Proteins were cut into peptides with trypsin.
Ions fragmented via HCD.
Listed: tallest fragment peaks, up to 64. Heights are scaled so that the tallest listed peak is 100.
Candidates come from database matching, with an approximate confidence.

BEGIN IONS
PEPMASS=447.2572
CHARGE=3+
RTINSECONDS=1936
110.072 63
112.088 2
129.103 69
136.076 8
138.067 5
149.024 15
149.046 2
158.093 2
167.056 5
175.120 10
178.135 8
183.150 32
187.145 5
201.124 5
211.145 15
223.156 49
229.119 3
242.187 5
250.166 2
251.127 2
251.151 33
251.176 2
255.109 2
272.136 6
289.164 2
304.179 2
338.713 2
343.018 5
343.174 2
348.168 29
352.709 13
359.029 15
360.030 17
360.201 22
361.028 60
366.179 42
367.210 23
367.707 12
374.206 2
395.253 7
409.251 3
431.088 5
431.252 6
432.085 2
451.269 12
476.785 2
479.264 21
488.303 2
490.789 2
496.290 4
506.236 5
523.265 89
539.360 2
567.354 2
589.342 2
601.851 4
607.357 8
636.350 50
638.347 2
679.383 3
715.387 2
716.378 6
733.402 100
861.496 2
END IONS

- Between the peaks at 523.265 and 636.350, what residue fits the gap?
  Between the peaks lies a gap of 113.085, matching leucine or isoleucine (L/I), for which the residue mass is 113.084.

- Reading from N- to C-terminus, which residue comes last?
  It is arginine (R).

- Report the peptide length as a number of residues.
  It contains 11 residues.

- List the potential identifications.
  HIDLKPLYANR - very strong, 99%

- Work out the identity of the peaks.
  175.12 y1+, 289.16 y2+, 360.20 y3+, 523.27 y4+, 636.35 y5+, 733.40 y6+, 861.50 y7+, 431.25 y7++, 601.85 y10++, 251.15 b2+, 366.18 b3+, 479.26 b4+, 607.36 b5+, 304.18 b5++, 352.71 b6++, 409.25 b7++, 490.79 b8++, 158.09 y1-NH3+, 272.14 y2-NH3+, 343.17 y3-NH3+, 506.24 y4-NH3+, 716.38 y6-NH3+, 348.17 b3-H2O+, 589.34 b5-H2O+, 223.16 a2+, 451.27 a4+, 183.15 internal PL-CO, 201.12 internal ID-CO, 211.15 internal PL, 229.12 internal ID, 242.19 internal LK, 110.07 Imm-H, 112.09 Imm-R-NH3, 136.08 Imm-Y